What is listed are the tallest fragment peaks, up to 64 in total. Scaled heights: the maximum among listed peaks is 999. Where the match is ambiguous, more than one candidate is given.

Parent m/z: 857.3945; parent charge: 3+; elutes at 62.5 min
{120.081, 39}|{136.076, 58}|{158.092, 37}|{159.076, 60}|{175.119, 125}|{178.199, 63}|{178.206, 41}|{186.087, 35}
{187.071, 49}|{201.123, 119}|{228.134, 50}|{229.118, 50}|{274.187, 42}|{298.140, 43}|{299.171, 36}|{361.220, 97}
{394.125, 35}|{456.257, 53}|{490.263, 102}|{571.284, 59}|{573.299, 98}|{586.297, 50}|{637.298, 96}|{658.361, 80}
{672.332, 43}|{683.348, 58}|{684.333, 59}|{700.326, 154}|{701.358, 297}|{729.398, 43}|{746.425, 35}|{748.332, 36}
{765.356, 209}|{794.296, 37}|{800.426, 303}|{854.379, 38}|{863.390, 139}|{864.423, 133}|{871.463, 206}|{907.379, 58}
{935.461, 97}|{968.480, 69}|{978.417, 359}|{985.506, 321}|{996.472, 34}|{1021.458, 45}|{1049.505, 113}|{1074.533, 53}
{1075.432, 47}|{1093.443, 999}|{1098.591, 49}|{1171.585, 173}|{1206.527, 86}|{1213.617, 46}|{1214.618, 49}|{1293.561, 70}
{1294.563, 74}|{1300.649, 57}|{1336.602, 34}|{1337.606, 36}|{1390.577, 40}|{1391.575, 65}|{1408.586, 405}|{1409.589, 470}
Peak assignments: 175.119 (y1 +R) | 274.187 (y2 +V) | 361.220 (y3 +S) | 490.263 (y4 +E) | 637.298 (y5 +M[Oxidation]) | 765.356 (y6 +Q) | 864.423 (y7 +V) | 935.461 (y8 +A) | 1049.505 (y9 +N) | 187.071 (b2 +DA) | 456.257 (b4 +LR) | 571.284 (b5 +D) | 700.326 (b6 +E) | 863.390 (b7 +Y) | 978.417 (b8 +D) | 1093.443 (b9 +D) | 1206.527 (b10 +L) | 1293.561 (b11 +S) | 1408.586 (b12 +D) | 158.092 (y1-NH3) | 573.299 (y5-CH4SO) | 701.358 (y6-CH4SO) | 748.332 (y6-NH3) | 800.426 (y7-CH4SO) | 871.463 (y8-CH4SO) | 985.506 (y9-CH4SO) | 1098.591 (y10-CH4SO) | 1213.617 (y11-CH4SO) | 1300.649 (y12-CH4SO) | 1075.432 (b9-H2O) | 1390.577 (b12-H2O) | 159.076 (a2) | 672.332 (a6) | 186.087 (NA internal) | 201.123 (LS internal) | 228.134 (LN internal) | 229.118 (DL internal) | 299.171 (LNA internal) | 394.125 (YDD internal) | 136.076 (imm. Y) | 1214.618 (y11-CH4SO iso1) | 1294.563 (b11 iso1) | 1391.575 (b12-H2O iso1) | 1409.589 (b12 iso1)
Shortlist:
1. DALRDEYDDLSDLNAVQM[Oxidation]ESVR [0.99]
Calculated mass: 2569.1602 Da
Precursor error: +0.6 ppm
Backbone bonds with an ion: 19 of 21
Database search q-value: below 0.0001
Taxon: Mus musculus
Measured neutral mass: 2569.162 Da

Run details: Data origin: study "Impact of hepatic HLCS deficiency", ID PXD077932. Derived from Mus musculus. Sample details: run type: fraction series; material: liver; genotype: Hlcs floxed; time: 24 h fasted; tmt mix: eGFP-injected control and iCre-injected Hlcs liver knockout; fraction: 20. Peptides were produced with trypsin as the protease. Setup: Orbitrap Fusion Lumos, HCD.